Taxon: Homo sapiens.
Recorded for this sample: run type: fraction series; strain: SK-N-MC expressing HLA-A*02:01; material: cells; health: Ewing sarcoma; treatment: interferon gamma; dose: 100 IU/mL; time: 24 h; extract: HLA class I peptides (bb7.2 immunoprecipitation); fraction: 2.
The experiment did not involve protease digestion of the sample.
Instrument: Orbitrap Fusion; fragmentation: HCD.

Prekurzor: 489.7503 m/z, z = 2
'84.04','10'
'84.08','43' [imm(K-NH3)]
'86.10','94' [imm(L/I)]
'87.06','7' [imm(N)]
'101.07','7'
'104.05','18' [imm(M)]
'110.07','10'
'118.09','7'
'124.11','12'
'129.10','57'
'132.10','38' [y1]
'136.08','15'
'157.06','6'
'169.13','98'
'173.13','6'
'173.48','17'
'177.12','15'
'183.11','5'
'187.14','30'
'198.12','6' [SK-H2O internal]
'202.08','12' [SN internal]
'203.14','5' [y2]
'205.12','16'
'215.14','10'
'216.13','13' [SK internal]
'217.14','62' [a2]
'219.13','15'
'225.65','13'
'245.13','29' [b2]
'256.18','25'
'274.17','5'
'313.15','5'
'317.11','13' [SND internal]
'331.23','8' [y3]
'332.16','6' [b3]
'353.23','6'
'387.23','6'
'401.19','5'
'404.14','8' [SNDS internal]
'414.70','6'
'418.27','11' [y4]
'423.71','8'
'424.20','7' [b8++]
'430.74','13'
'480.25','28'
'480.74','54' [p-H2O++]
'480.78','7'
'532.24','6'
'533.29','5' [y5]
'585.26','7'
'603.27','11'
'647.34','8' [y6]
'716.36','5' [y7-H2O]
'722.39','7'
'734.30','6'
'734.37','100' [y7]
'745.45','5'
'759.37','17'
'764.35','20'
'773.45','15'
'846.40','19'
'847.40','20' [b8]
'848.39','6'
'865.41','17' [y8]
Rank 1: LMSNDSKAL
Assignment confidence: confident, 99%
Monoisotopic mass: 977.4852 Da
Matched intensity: 50%
Source protein: DNA-binding protein inhibitor ID-2 (ID2, Q02363)
Protein's organism: Homo sapiens
Order not shown by the fragments: none